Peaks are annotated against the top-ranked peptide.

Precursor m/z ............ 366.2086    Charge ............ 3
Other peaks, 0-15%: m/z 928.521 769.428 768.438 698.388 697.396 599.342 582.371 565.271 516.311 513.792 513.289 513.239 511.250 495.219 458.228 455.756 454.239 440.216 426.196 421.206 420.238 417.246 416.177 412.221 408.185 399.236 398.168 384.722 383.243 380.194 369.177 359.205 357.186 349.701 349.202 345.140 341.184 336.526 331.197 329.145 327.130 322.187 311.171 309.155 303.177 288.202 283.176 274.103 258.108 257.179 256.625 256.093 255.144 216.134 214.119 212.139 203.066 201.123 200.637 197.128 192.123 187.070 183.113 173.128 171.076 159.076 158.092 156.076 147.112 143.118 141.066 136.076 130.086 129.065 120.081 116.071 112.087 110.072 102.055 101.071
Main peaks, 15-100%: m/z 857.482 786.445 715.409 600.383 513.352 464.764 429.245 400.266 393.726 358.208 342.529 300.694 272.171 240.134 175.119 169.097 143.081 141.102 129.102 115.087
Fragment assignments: 175.119 y1 +R; 272.171 y2 +P; 400.266 y3 +K; 200.637 y3^2; 513.352 y4 +I; 257.179 y4^2; 600.383 y5 +S; 300.694 y5^2; 715.409 y6 +D; 358.208 y6^2; 786.445 y7 +A; 393.726 y7^2; 857.482 y8 +A; 429.245 y8^2; 928.521 y9 +A; 464.764 y9^2; 513.289 y10^2 +P; 342.529 y10^3; 169.097 b2 +AP; 240.134 b3 +A; 311.171 b4 +A; 158.092 y1-NH3; 255.144 y2-NH3; 383.243 y3-NH3; 192.123 y3-NH3^2; 582.371 y5-H2O; 697.396 y6-H2O; 698.388 y6-NH3; 349.202 y6-H2O^2; 768.438 y7-H2O; 384.722 y7-H2O^2; 420.238 y8-H2O^2; 455.756 y9-H2O^2; 141.102 a2; 212.139 a3; 283.176 a4; 115.087 AA-CO internal; 143.081 AA internal; 159.076 AD-CO internal; 173.128 SI-CO internal; 183.113 SI-H2O internal; 187.070 AD internal; 201.123 SI internal; 203.066 DS internal; 214.119 AAA internal; 256.093 ADS-H2O internal; 258.108 AAD internal; 274.103 ADS internal; 329.145 AAAD internal; 345.140 AADS internal; 426.196 PAAAD internal; 112.087 imm(R-NH3)
Peptide call: APAAADSIKPR
Estimated probability: 0.99
Modifications: none
Elemental formula: C47H81N15O15
Theoretical neutral mass: 1095.6037 Da
Mass error: +0.3 ppm
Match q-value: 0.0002
Residues whose order the peaks leave open: none

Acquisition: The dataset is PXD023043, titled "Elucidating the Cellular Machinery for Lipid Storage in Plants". Species sampled: Nicotiana benthamiana. Recorded for this sample: material: leaf GFP affinity capture eluate; extract: GFP-Trap pull-down, in-gel trypsin digest. Proteolysis was carried out with trypsin. Note that the instrument was Q Exactive.